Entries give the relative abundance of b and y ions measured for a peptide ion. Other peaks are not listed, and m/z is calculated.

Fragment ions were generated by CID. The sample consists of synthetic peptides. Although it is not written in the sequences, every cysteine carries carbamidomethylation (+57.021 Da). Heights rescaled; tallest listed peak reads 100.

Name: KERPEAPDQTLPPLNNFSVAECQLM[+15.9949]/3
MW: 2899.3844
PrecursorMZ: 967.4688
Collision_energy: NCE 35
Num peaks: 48
279.137 1 y2
320.674 1 b5(2+)
356.193 1 b6(2+)
407.196 1 y3
414.246 1 b3
462.233 1 b8(2+)
511.299 1 b4
526.262 2 b9(2+)
567.227 2 y4
576.786 2 b10(2+)
633.328 100 b11(2+)
640.341 1 b5
681.854 5 b12(2+)
696.269 1 y5
711.378 4 b6
730.381 1 b13(2+)
767.306 2 y6
786.923 7 b14(2+)
808.431 1 b7
843.944 4 b15(2+)
866.375 1 y7
900.966 3 b16(2+)
923.458 2 b8
953.407 2 y8
1018.016 1 b18(2+)
1051.517 1 b9
1067.550 4 b19(2+)
1100.475 1 y9
1103.069 2 b20(2+)
1152.564 1 b10
1167.590 4 b21(2+)
1214.518 1 y10
1247.605 1 b22(2+)
1265.648 5 b11
1311.635 6 b23(2+)
1322.131 1 y23(2+)
1328.561 2 y11
1362.701 1 b12
1368.177 9 b24(2+)
1386.652 1 y24(2+)
1441.645 1 y12
1459.754 1 b13
1538.698 1 y13
1572.838 1 b14
1635.750 31 y14
1748.835 1 y15
1849.882 1 y16
1977.941 1 y17

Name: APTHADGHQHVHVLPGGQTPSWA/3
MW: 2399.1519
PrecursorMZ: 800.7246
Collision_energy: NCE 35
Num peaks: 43
270.145 1 b3
276.134 9 y2
297.138 1 b6(2+)
363.166 2 y3
394.178 1 b8(2+)
407.204 3 b4
458.207 4 b9(2+)
460.219 39 y4
478.241 3 b5
526.736 4 b10(2+)
561.267 11 y5
576.271 8 b11(2+)
593.268 8 b6
625.320 4 y12(2+)
644.800 5 b12(2+)
650.289 5 b7
689.325 6 y6
694.334 29 b13(2+)
743.383 8 y14(2+)
746.347 10 y7
750.876 100 b14(2+)
787.348 5 b8
807.413 1 y15(2+)
856.424 8 b17(2+)
875.942 3 y16(2+)
900.421 33 y9
915.407 1 b9
920.453 48 b18(2+)
1013.505 6 y10
1019.504 3 b20(2+)
1052.466 1 b10
1112.573 2 y11
1116.538 2 y21(2+)
1151.534 3 b11
1156.059 2 b22(2+)
1165.065 2 y22(2+)
1249.632 2 y12
1288.593 1 b12
1348.701 1 y13
1387.661 2 b13
1485.760 1 y14
1500.745 3 b14
1711.841 1 b17

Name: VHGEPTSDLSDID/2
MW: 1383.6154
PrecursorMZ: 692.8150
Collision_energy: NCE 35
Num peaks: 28
237.135 1 b2
247.129 4 y2
294.156 1 b3
311.153 1 b6(2+)
362.156 2 y3
412.183 1 b8(2+)
423.199 7 b4
449.188 4 y4
468.725 3 b9(2+)
512.241 2 b10(2+)
520.251 2 b5
562.272 4 y5
569.754 62 b11(2+)
621.299 3 b6
626.296 100 b12(2+)
643.281 1 y12(2+)
677.299 2 y6
708.331 3 b7
764.331 2 y7
823.358 6 b8
865.379 1 y8
936.442 16 b9
962.431 8 y9
1023.474 10 b10
1091.474 1 y10
1138.501 39 b11
1148.495 1 y11
1251.585 1 b12

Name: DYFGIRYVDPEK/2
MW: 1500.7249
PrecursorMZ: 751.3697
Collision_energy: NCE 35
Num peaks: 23
276.155 1 y2
279.098 1 b2
373.208 45 y3
376.690 1 b6(2+)
426.166 1 b3
483.187 1 b4
488.235 2 y4
510.280 1 y8(2+)
538.790 1 y9(2+)
587.304 1 y5
596.271 1 b5
612.325 2 y10(2+)
678.317 1 b11(2+)
693.856 22 y11(2+)
906.468 2 y7
915.436 1 b7
1014.504 13 b8
1019.552 1 y8
1076.573 1 y9
1129.531 100 b9
1223.642 1 y10
1226.584 1 b10
1355.627 6 b11

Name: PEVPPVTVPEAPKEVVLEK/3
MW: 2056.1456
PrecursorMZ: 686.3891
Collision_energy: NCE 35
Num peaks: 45
195.123 1 y3(2+)
227.103 8 b2
276.155 1 y2
294.192 1 y5(2+)
326.171 10 b3
389.239 1 y3
422.761 1 y7(2+)
423.224 1 b4
471.287 1 y8(2+)
488.308 1 y4
506.806 3 y9(2+)
520.277 1 b5
571.327 1 y10(2+)
587.376 1 y5
619.853 4 y11(2+)
669.387 3 y12(2+)
671.374 1 b13(2+)
716.419 1 y6
720.393 3 b7
769.445 1 y14(2+)
785.430 1 b15(2+)
817.972 9 y15(2+)
819.461 5 b8
834.964 1 b16(2+)
844.514 1 y7
866.498 100 y16(2+)
891.506 1 b17(2+)
916.032 19 y17(2+)
916.514 19 b9
941.567 1 y8
956.027 1 b18(2+)
980.554 2 y18(2+)
1012.604 1 y9
1045.556 1 b10
1116.594 1 b11
1141.646 1 y10
1213.646 1 b12
1238.699 4 y11
1337.767 1 y12
1341.741 1 b13
1438.815 1 y13
1470.784 1 b14
1537.884 1 y14
1569.852 1 b15
1634.936 1 y15

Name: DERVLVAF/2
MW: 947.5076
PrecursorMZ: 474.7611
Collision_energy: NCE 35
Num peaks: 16
166.086 56 y1
237.123 59 y2
245.077 2 b2
307.169 1 b5(2+)
336.192 20 y3
356.703 2 b6(2+)
392.222 53 b7(2+)
401.178 10 b3
449.276 3 y4
500.246 3 b4
548.344 2 y5
613.330 29 b5
704.445 3 y6
712.399 100 b6
783.436 89 b7
833.488 1 y7

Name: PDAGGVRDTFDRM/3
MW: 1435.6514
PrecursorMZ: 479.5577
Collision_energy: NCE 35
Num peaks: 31
150.058 1 y1
211.097 1 y3(2+)
213.087 15 b2
284.124 5 b3
306.159 10 y2
327.172 2 b7(2+)
335.155 1 y5(2+)
341.146 1 b4
384.685 3 b8(2+)
392.668 1 y6(2+)
398.167 1 b5
421.186 2 y3
435.209 1 b9(2+)
470.719 3 y7(2+)
497.235 1 b6
508.743 1 b10(2+)
520.253 3 y8(2+)
548.764 17 y9(2+)
566.257 4 b11(2+)
568.255 3 y4
577.275 34 y10(2+)
612.793 99 y11(2+)
644.307 1 b12(2+)
653.337 3 b7
669.302 7 y5
670.307 100 y12(2+)
768.363 1 b8
784.329 2 y6
869.411 1 b9
1016.480 1 b10
1131.506 1 b11

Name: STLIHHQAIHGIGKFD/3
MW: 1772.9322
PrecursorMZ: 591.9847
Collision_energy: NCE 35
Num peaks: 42
189.087 2 b2
276.661 1 b5(2+)
281.113 13 y2
290.160 1 y5(2+)
302.171 10 b3
345.190 1 b6(2+)
387.201 46 y7(2+)
409.208 5 y3
409.219 5 b7(2+)
415.255 6 b4
443.743 4 y8(2+)
444.738 25 b8(2+)
466.230 11 y4
479.261 6 y9(2+)
501.280 11 b9(2+)
543.291 9 y10(2+)
552.314 19 b5
569.809 41 b10(2+)
579.314 6 y5
598.320 7 b11(2+)
611.820 56 y11(2+)
636.335 39 y6
654.862 15 b12(2+)
680.349 100 y12(2+)
683.373 6 b13(2+)
689.373 9 b6
736.891 38 y13(2+)
747.420 51 b14(2+)
773.394 26 y7
793.434 35 y14(2+)
817.432 5 b7
820.955 1 b15(2+)
843.957 1 y15(2+)
886.478 3 y8
888.469 8 b8
957.515 5 y9
1001.553 33 b9
1085.574 2 y10
1138.612 1 b10
1195.633 1 b11
1222.633 2 y11
1308.717 1 b12

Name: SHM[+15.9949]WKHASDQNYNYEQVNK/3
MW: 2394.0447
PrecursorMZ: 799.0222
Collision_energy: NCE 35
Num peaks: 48
225.098 6 b2
261.156 15 y2
279.610 1 b4(2+)
309.166 2 y5(2+)
360.224 8 y3
372.134 16 b3
390.698 1 y6(2+)
412.187 3 b6(2+)
447.706 11 b7(2+)
447.719 11 y7(2+)
488.283 13 y4
491.222 12 b8(2+)
529.251 2 y8(2+)
548.735 52 b9(2+)
558.213 12 b4
586.273 2 y9(2+)
612.764 18 b10(2+)
617.325 23 y5
650.302 4 y10(2+)
669.786 42 b11(2+)
686.308 14 b5
707.815 14 y11(2+)
751.318 22 b12(2+)
751.331 22 y12(2+)
780.389 35 y6
808.339 15 b13(2+)
823.367 1 b6
855.379 36 y14(2+)
889.871 28 b14(2+)
894.404 59 b7
894.432 59 y7
954.392 26 b15(2+)
981.436 3 b8
1018.421 32 b16(2+)
1057.495 37 y8
1067.955 27 b17(2+)
1085.984 100 y17(2+)
1096.463 12 b9
1154.514 4 y18(2+)
1171.538 19 y9
1224.521 2 b10
1299.596 19 y10
1414.623 5 y11
1501.628 8 b12
1501.655 8 y12
1572.693 3 y13
1709.751 1 y14
1778.734 1 b14

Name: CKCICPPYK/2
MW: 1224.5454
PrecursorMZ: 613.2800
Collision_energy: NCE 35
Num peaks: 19
289.133 14 b2
310.176 3 y2
332.660 1 y5(2+)
389.202 2 y6(2+)
407.229 6 y3
449.164 24 b3
469.217 4 y7(2+)
504.282 69 y4
533.265 12 y8(2+)
540.227 7 b8(2+)
562.248 21 b4
664.312 40 y5
722.278 30 b5
777.396 40 y6
819.331 3 b6
916.384 2 b7
937.427 100 y7
1065.522 1 y8
1079.447 8 b8

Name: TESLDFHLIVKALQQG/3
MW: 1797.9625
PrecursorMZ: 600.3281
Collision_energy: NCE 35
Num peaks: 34
204.098 2 y2
231.098 9 b2
318.130 1 b3
332.156 2 y3
372.224 1 y7(2+)
415.688 1 b7(2+)
431.214 1 b4
445.241 1 y4
472.230 3 b8(2+)
485.308 1 y9(2+)
516.278 2 y5
528.772 1 b9(2+)
546.241 4 b5
553.838 2 y10(2+)
578.306 3 b10(2+)
627.372 13 y11(2+)
642.353 1 b11(2+)
644.373 2 y6
677.872 1 b12(2+)
684.885 6 y12(2+)
693.309 1 b6
734.414 5 b13(2+)
741.427 6 y13(2+)
743.441 5 y7
784.943 100 y14(2+)
798.443 10 b14(2+)
830.368 1 b7
849.465 2 y15(2+)
856.525 3 y8
862.473 1 b15(2+)
943.452 1 b8
969.609 1 y9
1056.536 1 b9
1155.604 1 b10

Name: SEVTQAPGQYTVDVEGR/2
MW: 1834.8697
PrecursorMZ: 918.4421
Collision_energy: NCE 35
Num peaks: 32
316.150 2 b3
361.183 4 y3
417.198 3 b4
460.251 4 y4
545.257 4 b5
562.273 2 y10(2+)
575.278 12 y5
610.799 3 y11(2+)
616.294 26 b6
646.318 3 y12(2+)
674.347 4 y6
710.347 3 y13(2+)
713.346 3 b7
760.871 7 y14(2+)
770.368 1 b8
775.394 8 y7
810.405 8 y15(2+)
898.427 7 b9
938.458 7 y8
1061.490 3 b10
1066.516 1 y9
1123.538 2 y10
1162.537 2 b11
1220.591 100 y11
1261.606 6 b12
1291.628 26 y12
1376.633 2 b13
1419.686 3 y13
1475.701 5 b14
1520.734 1 y14
1604.744 2 b15
1661.765 1 b16